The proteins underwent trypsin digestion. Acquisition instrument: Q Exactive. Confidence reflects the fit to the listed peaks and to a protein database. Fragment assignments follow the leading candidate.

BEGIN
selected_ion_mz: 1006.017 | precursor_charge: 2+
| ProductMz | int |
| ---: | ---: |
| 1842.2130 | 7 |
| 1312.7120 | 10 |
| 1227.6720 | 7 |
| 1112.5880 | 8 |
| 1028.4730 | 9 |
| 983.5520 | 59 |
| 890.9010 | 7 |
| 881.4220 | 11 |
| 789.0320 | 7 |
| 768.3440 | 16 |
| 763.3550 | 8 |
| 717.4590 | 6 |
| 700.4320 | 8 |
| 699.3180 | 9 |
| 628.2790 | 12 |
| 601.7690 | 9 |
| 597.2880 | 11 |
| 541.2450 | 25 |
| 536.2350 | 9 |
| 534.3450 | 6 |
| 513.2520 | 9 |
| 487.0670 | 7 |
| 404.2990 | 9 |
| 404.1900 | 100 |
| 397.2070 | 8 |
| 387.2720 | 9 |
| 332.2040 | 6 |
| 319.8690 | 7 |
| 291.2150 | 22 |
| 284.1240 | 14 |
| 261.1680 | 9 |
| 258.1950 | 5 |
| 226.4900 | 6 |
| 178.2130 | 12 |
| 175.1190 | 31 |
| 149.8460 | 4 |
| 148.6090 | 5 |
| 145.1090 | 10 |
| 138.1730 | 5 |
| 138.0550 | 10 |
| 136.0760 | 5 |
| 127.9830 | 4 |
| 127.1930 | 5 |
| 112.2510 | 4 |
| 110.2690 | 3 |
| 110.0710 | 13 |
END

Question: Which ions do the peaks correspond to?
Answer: y1 +R 175.1190; y3 +LV 387.2720; y6 +LAE 700.4320; y9 +PGE 983.5520; y10 +E 1112.5880; y12 +SL 1312.7120; b3 +[+144.1021]-GSD 404.1900; b4 +H 541.2450; b5 +S 628.2790; b6 +A 699.3180; b9 +SLE 1028.4730; b7-H2O 768.3440; b8-H2O 881.4220; a2 261.1680; a4 513.2520; internal EPG 284.1240; internal LEPG 397.2070; internal PGELAE 597.2880; H immonium 110.0710; whole tag 145.1090

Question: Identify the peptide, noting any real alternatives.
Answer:
1) [+144.1021]-GSDHSASLEPGELAELVR | 99%

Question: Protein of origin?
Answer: N-acetylneuraminate-9-phosphate synthase (Nans, Q99J77), residues 247 to 264.